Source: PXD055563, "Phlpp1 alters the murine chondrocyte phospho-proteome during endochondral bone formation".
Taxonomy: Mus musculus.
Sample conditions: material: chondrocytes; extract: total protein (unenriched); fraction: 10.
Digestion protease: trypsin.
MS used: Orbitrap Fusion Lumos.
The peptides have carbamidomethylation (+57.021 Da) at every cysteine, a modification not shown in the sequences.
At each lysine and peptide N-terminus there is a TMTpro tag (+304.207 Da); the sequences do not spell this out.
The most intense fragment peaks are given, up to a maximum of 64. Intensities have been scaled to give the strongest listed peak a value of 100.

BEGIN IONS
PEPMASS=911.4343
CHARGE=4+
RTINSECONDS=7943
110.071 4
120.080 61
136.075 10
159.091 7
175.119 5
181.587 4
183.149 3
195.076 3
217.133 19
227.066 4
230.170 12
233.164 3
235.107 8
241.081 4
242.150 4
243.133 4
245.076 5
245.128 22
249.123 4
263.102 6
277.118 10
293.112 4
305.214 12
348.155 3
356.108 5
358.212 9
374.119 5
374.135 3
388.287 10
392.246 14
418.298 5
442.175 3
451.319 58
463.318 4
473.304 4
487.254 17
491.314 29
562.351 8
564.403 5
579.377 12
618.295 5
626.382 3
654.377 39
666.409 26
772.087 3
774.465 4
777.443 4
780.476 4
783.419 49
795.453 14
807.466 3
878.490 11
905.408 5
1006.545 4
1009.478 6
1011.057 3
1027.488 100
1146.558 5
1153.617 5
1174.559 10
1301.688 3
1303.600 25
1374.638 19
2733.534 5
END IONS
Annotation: 451.319 -> y(1) +K; 579.377 -> y(2) +Q; 666.409 -> y(3) +S; 795.453 -> y(4) +E; 392.246 -> b(1) +S; 491.314 -> b(2) +V; 654.377 -> b(3) +Y; 783.419 -> b(4) +E; 1027.488 -> b(6) +ED; 1174.559 -> b(7) +F; 1303.600 -> b(8) +E; 1374.638 -> b(9) +A; 562.351 -> y(2)-NH3; 777.443 -> y(4)-H2O; 878.490 -> y(5)-CH4SO; 1006.545 -> y(6)-CH4SO; 1153.617 -> y(7)-CH4SO; 473.304 -> b(2)-H2O; 1009.478 -> b(6)-H2O; 463.318 -> a(2); 626.382 -> a(3); 1146.558 -> a(7); 217.133 -> PF-CO internal; 227.066 -> ED-H2O internal; 235.107 -> DF-CO internal; 243.133 -> LE internal; 245.076 -> ED internal; 245.128 -> PF internal; 249.123 -> FE-CO internal; 263.102 -> DF internal; 277.118 -> FE internal; 293.112 -> YE internal; 348.155 -> FEA internal; 356.108 -> EED-H2O internal; 358.212 -> PFL internal; 374.119 -> EED internal; 487.254 -> PFLE internal; 618.295 -> PFLEM internal; 120.080 -> Imm-F; 136.075 -> Imm-Y; 305.214 -> intact tag
Suggested sequence: SVYEEDFEAPFLEMSAEFFQM[+15.9949]ESQK
Conf.: medium, 70%
Competing matches: SVYEEDFEAPFLEM[+15.9949]SAEFFQMESQK [very low, 30%]
Observed mass: 3641.708 Da